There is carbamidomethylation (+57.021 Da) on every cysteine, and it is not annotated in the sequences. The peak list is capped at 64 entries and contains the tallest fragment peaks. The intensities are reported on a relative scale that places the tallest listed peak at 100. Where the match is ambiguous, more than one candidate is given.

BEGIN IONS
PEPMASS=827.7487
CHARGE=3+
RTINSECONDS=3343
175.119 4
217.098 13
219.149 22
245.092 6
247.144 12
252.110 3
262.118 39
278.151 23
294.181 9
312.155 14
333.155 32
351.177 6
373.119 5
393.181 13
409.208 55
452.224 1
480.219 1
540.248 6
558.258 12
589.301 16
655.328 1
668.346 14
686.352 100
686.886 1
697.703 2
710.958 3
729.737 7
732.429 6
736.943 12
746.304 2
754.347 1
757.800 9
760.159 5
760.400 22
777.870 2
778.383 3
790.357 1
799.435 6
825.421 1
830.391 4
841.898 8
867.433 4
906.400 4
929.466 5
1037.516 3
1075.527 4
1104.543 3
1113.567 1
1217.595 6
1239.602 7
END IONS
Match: FNAFVNHVTTHTGQQLPPVDMK
Chance of being right: 0.99
PTMs: none
Monoisotopic mass: 2480.2271 Da
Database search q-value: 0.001
Observed mass: 2480.224 Da
Residues the ladder does not order: F1-N2, V5-H7, T9-Q14, P18-V19, M21-K22
Annotated peaks: 278.151 y2, 393.181 y3, 589.301 y5, 686.352 y6, 799.435 y7, 262.118 b2, 333.155 b3, 480.219 b4, 830.391 b7, 929.466 b8, 777.870 b14^2, 841.898 b15^2, 668.346 y6-H2O, 245.092 b2-NH3, 219.149 internal-FV-CO, 247.144 internal-FV, 252.110 internal-NH, 294.181 internal-PPV, 312.155 internal-PVD, 351.177 internal-VNH, 409.208 internal-PPVD, 452.224 internal-NHVT, 540.248 internal-PPVDM

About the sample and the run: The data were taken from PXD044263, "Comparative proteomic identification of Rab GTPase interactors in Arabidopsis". Organism(s): Arabidopsis thaliana. Experimental condition: strain: Col-0; material: roots; treatment: naphthyl acetic acid; dose: 5 µM; time: 3 days after treatment (17 days growth); medium: 0.3x Murashige and Skoog, 1% sucrose, liquid; extract: anti-GFP co-immunoprecipitation of crosslinked microsomes. Digested with trypsin. Instrument = Q Exactive.